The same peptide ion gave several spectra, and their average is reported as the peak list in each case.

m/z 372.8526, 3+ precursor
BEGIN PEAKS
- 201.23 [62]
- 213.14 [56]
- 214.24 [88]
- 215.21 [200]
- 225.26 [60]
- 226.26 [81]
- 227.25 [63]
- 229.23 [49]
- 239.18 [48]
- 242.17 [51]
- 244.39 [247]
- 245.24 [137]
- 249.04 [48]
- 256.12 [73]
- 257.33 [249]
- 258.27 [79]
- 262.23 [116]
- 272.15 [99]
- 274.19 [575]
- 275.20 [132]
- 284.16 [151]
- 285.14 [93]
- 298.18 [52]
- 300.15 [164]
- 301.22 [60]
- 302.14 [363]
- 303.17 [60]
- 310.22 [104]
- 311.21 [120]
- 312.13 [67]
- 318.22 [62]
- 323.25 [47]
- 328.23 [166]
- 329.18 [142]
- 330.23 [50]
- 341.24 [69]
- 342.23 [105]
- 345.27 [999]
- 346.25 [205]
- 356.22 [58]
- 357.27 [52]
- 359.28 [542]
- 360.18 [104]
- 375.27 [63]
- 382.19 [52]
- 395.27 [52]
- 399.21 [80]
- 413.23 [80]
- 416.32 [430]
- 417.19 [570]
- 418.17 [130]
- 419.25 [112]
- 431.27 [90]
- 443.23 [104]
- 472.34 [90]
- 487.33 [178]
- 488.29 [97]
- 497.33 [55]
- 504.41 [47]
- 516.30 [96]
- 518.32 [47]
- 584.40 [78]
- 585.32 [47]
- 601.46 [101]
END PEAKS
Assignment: DWDVNAAAVR
Chance of being right: 0.99
Runners-up: n/a
Formula: C48H73N15O16
Cleavages seen: 7 of 9
Source protein: Catalase-peroxidase (katG, P13029)
Protein positions: 499-508
Order not fixed by the main ion series: D1-W2, V9-R10
Assigned peaks: 345.27 = y3, 274.19 = y2, 417.19 = b3, 416.32 = y4, 302.14 = b2, 244.39 = y5^2+, 487.33 = y5, 328.23 = y3-17, 284.16 = b2-18, 418.17 = b3 isotope, 601.46 = y6, 516.30 = b4

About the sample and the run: This sample is of Escherichia coli origin. Peptides were fragmented with HCD. Fragment masses are of low resolution, good to about 0.5 m/z.